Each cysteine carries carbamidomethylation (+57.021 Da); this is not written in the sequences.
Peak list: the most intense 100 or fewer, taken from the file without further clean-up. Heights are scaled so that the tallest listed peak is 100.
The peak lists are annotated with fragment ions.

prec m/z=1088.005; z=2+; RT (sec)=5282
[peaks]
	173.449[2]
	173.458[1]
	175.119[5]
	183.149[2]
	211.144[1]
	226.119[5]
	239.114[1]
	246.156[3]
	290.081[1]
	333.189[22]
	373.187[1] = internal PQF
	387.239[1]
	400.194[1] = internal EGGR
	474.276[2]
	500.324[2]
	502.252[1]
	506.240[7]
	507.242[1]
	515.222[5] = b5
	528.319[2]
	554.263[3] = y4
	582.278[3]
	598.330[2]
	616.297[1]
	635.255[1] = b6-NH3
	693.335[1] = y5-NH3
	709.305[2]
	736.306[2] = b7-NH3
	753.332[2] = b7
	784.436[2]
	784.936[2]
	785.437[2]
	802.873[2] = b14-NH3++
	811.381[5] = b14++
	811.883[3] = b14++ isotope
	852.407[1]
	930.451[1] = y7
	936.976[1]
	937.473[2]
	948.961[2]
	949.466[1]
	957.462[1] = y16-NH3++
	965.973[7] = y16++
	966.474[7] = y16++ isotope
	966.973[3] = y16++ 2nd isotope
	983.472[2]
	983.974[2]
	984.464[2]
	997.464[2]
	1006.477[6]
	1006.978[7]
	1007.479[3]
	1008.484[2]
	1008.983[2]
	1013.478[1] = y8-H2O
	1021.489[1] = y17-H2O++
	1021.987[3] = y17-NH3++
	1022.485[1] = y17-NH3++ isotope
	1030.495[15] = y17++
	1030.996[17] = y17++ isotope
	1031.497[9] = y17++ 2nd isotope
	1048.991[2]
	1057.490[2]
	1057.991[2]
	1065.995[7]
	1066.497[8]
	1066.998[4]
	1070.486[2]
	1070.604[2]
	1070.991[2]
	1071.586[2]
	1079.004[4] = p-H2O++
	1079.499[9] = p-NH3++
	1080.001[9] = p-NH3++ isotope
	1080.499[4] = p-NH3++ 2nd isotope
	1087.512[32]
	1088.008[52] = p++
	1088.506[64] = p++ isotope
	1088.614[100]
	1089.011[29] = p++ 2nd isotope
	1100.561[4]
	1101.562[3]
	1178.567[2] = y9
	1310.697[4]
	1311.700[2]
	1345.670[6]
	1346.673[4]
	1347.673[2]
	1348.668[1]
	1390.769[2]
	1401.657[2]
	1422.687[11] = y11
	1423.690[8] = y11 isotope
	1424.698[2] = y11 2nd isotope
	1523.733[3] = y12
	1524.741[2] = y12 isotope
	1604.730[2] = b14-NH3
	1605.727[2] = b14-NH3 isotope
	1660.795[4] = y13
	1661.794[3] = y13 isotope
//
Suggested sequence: DEGGRHTPFFTGYRPQFY, probability 99%
Molecular formula: C101H135N27O28
Theoretical neutral mass: 2173.9970 Da
Matched intensity: 50%
Bond coverage: 8 of 17
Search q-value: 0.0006
Precursor neutral mass: 2173.995 Da
Termini: one end was not made by the enzyme

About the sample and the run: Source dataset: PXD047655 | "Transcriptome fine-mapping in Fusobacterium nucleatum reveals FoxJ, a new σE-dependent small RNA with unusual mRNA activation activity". The sample originates from Fusobacterium nucleatum subsp. nucleatum ATCC 23726. Sample details: strain: ATCC 23726; material: cells; genome: NZ_CP028109.1. Cleavage enzyme: trypsin. For these measurements the instrument was Orbitrap Fusion and fragmentation was done by HCD.